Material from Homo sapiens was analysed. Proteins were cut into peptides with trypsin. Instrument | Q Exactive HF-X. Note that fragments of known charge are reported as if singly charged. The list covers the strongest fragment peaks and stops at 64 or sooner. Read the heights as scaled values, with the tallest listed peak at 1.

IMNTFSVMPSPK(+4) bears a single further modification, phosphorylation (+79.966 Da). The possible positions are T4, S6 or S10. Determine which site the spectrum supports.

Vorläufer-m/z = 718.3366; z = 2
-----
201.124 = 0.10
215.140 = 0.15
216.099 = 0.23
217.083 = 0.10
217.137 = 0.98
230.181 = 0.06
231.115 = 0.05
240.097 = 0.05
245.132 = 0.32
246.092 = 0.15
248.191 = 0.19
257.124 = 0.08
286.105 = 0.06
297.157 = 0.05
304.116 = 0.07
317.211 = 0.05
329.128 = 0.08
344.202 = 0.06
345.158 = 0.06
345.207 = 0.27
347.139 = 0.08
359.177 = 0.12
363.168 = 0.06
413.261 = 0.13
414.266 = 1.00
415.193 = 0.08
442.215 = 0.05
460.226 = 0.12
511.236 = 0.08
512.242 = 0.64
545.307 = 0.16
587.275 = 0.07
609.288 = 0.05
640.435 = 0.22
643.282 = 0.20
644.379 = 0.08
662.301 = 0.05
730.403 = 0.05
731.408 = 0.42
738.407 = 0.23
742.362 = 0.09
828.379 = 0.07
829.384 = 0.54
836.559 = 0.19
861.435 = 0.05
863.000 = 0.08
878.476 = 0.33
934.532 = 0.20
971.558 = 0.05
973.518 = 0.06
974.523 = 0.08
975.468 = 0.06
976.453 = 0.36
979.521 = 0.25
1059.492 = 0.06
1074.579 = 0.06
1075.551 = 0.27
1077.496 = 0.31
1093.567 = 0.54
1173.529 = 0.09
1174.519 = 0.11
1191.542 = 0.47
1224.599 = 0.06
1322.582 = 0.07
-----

The evidence from y4 at 512.242 and y5 at 643.282 fits S10 and not S6. Judged by y4 at 512.242, y7 at 829.384 and y8 at 976.453, the fit is to S10 and not to T4. The position is S10, as in IMNTFSVMPS(ph)PK(+4).

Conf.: firm, 99%
Peak annotations:
int(NT) 216.10
a2 217.14
y2-H2O 230.18
int(VM) 231.12
b2 245.13
int(MN) 246.09
y2 248.19
y3-H3PO4 317.21
int(MNT-H2O) 329.13
int(MNT) 347.14
b3 359.18
y6-NH3++ 363.17
y4-H3PO4 414.27
y3 415.19
b4-H2O 442.22
b4 460.23
y4 512.24
y5-H3PO4 545.31
y10-H2O++ 587.28
y5 643.28
y6-H3PO4 644.38
y7-H3PO4 731.41
y7 829.38
y8-H3PO4 878.48
y8 976.45
y9-H3PO4 979.52
y9-H2O 1059.49
y9 1077.50
y10-H3PO4 1093.57
y10-H2O 1173.53
y10-NH3 1174.52
y10 1191.54
y11-H3PO4 1224.60
y11 1322.58